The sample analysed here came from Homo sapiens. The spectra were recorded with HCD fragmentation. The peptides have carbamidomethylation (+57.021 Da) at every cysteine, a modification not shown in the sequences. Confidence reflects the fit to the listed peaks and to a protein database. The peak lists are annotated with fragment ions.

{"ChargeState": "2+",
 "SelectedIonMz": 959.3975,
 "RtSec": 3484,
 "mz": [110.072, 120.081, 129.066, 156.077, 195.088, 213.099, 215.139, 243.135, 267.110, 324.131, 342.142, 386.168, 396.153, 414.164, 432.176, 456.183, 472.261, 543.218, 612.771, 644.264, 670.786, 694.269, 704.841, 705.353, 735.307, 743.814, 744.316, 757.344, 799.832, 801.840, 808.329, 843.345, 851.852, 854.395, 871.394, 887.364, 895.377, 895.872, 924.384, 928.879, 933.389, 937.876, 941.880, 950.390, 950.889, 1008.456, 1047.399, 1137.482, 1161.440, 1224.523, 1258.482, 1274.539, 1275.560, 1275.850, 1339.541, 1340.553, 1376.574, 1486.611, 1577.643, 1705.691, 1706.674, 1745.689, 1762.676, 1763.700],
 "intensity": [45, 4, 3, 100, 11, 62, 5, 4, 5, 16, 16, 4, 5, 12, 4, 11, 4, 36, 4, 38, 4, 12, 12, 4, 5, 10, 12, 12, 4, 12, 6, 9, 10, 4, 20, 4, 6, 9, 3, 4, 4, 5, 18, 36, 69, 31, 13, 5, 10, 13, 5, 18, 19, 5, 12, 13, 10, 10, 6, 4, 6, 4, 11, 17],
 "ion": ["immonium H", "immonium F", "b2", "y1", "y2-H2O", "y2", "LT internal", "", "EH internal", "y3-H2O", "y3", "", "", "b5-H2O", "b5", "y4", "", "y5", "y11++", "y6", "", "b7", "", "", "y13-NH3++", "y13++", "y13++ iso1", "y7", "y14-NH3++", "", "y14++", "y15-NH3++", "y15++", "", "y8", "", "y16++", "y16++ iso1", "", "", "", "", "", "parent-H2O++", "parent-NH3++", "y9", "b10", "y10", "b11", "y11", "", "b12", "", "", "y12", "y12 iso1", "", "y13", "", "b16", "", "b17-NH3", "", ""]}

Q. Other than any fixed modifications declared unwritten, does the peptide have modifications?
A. Modifications to report: none.

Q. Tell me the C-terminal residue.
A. Histidine, written H.

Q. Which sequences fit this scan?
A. AGSSEFDSEHNLTSNEGH
ID confidence: 99%